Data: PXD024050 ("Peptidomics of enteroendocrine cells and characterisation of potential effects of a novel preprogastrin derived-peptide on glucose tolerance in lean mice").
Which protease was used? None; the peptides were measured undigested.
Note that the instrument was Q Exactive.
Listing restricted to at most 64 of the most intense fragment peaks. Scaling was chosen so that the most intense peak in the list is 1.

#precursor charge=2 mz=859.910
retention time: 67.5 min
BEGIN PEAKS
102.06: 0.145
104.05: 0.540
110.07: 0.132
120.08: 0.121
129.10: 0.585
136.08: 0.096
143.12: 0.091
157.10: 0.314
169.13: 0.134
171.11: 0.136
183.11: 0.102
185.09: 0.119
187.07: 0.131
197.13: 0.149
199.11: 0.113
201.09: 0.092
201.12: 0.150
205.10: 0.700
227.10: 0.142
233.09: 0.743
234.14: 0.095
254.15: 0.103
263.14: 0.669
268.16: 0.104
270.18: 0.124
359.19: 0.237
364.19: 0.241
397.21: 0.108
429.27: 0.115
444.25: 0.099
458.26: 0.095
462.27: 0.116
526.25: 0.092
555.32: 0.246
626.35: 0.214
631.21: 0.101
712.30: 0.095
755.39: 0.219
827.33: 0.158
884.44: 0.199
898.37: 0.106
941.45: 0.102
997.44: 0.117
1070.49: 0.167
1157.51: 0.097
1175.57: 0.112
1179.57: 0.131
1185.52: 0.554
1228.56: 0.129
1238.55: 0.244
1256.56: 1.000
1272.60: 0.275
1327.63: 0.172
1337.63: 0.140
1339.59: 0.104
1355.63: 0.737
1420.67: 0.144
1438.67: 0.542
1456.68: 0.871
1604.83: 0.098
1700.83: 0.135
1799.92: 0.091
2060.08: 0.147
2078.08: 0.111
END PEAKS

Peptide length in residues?
The peptide has 16 residues.

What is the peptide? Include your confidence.
KTEPVAEEGEDAVTML (99%)

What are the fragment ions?
102.06 -> imm. E, 104.05 -> imm. M, 143.12 -> internal-VA-CO, 169.13 -> internal-PV-CO, 171.11 -> internal-VA, 183.11 -> internal-VT-H2O, 187.07 -> internal-EG, 197.13 -> internal-PV, 199.11 -> internal-EP-CO, 201.09 -> internal-AE, 201.12 -> internal-VT, 205.10 -> internal-TM-CO, 227.10 -> internal-EP, 233.09 -> internal-TM, 263.14 -> y2, 268.16 -> internal-PVA, 359.19 -> b3, 364.19 -> y3, 397.21 -> internal-EPVA, 526.25 -> internal-PVAEE, 555.32 -> b5, 626.35 -> b6, 755.39 -> b7, 884.44 -> b8, 941.45 -> b9, 1070.49 -> b10, 1185.52 -> b11, 1238.55 -> b12-H2O, 1256.56 -> b12, 1327.63 -> a13, 1337.63 -> b13-H2O, 1355.63 -> b13, 1438.67 -> b14-H2O, 1456.68 -> b14

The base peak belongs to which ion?
That's b12 at m/z 1256.56, in other words the first 12 residues (KTEPVAEEGEDA), charge 1+.